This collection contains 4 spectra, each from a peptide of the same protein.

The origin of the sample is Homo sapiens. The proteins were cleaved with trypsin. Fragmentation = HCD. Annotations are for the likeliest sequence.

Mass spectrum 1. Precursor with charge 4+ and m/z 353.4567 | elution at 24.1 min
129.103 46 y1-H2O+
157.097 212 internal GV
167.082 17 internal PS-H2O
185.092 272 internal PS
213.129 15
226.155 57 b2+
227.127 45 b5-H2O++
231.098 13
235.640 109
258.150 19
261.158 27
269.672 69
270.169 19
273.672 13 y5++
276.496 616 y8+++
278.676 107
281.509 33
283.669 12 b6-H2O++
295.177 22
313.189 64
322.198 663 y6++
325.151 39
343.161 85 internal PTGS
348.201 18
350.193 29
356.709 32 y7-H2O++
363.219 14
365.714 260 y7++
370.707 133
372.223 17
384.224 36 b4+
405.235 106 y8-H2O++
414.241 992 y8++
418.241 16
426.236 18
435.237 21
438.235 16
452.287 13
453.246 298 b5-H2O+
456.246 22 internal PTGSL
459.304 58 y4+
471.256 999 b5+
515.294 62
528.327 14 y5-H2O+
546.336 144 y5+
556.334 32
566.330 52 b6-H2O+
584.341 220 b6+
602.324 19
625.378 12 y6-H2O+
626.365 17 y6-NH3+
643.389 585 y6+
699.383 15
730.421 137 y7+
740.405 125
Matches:
1. KPTGSLPSPSGVRK: 0.99

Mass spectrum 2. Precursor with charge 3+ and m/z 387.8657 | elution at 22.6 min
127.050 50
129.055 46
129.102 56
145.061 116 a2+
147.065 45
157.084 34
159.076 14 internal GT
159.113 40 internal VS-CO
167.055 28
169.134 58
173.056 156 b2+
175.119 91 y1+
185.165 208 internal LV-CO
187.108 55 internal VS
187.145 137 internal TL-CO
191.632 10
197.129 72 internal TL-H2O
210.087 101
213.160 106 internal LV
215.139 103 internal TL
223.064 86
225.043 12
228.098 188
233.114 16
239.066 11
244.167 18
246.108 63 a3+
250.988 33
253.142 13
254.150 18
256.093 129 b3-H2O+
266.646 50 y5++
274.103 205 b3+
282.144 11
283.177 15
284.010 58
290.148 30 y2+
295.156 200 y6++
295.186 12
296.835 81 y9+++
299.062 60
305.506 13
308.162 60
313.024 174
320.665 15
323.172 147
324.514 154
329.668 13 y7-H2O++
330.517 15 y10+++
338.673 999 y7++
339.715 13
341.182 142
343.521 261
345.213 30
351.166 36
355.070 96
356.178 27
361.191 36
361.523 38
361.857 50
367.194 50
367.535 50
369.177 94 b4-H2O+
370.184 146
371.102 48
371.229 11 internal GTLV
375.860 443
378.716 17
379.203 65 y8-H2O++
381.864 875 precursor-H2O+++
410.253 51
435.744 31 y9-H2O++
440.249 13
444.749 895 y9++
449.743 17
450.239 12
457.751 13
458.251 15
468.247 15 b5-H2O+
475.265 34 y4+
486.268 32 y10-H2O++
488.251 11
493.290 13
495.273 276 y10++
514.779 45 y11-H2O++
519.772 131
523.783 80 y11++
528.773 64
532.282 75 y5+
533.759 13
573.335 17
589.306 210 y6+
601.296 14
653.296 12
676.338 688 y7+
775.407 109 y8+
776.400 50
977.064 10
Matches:
1. DGTLVSGGGKDR: 0.99

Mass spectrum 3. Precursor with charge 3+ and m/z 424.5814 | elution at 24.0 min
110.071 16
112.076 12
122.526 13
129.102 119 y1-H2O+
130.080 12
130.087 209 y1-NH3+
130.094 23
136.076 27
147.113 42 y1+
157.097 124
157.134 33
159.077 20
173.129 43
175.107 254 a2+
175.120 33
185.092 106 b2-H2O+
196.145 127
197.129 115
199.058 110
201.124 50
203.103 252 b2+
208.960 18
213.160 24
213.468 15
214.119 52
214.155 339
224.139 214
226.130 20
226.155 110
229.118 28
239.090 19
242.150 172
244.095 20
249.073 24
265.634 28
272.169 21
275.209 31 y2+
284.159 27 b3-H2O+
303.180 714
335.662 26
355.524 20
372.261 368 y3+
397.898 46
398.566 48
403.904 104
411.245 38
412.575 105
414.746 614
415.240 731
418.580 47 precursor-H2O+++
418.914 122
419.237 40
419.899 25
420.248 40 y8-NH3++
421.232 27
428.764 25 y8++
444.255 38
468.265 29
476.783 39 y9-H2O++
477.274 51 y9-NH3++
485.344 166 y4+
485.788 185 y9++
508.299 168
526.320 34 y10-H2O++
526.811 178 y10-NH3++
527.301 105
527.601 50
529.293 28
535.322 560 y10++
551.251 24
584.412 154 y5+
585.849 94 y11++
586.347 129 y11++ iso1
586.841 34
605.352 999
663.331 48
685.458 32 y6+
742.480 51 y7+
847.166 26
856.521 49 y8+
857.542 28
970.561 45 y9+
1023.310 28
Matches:
1. TTVNNGTVLPKK: 0.99

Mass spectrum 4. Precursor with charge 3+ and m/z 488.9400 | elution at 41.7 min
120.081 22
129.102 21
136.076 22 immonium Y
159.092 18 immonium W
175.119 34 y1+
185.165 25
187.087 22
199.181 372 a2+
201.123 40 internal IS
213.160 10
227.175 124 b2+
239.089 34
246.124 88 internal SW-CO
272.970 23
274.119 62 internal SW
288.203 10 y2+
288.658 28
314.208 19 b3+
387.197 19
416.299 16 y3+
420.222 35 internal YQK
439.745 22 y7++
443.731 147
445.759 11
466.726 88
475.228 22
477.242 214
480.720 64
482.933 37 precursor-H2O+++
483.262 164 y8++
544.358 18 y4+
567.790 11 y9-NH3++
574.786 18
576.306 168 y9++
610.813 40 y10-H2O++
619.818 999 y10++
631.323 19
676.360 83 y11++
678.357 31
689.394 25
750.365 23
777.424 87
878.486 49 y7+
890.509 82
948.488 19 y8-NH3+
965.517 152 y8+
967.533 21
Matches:
1. LISWSGNYQKLR: 0.90

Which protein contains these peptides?
Echinoderm microtubule-associated protein-like 1 (EML1, O00423).

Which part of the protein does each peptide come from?
TTVNNGTVLPKK (95-106), KPTGSLPSPSGVRK (106-119), DGTLVSGGGKDR (471-482), LISWSGNYQKLR (484-495).

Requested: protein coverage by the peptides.
The covered part amounts to 49 of 815 residues (6%).